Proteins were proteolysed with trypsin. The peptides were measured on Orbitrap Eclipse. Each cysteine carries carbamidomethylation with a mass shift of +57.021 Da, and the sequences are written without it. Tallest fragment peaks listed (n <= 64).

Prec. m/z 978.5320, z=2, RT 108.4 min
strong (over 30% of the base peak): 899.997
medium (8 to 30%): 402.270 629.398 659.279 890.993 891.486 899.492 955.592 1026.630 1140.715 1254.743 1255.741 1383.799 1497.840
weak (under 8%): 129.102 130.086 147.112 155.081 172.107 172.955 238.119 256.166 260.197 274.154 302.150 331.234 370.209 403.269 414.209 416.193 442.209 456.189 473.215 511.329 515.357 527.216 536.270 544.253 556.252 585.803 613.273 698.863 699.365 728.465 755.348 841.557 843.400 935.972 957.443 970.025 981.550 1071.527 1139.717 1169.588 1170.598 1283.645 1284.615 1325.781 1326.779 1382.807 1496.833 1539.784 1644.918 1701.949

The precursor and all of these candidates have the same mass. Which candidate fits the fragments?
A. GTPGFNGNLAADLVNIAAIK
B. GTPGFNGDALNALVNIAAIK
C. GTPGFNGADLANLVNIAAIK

GTPGFNGADLANLVNIAAIK, choice C. Totals of matched b and y ions: 12 for A, 14 for B and 16 for C.

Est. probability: 99%
Peaks accounted for:
y(1): 147.11
y(2): 260.20
y(3): 331.23
y(4): 402.27
y(5): 515.36
y(6): 629.40
y(7): 728.47
y(8): 841.56
y(9): 955.59
y(10): 1026.63
y(11): 1139.72
y(12): 1254.74
y(13): 1325.78
y(14): 1382.81
y(15): 1496.83
y(18) 2+: 899.49
y(1)-H2O: 129.10
y(1)-NH3: 130.09
y(18)-NH3 2+: 890.99
b(3)-H2O: 238.12
b(5)-H2O: 442.21
b(6)-H2O: 556.25
b(7)-H2O: 613.27
prec-NH3 2+: 970.03
int IAA: 256.17
int PGF: 302.15
int NIAA: 370.21
int PGFN: 416.19
int PGFNG: 473.22
int PGFNGA: 544.25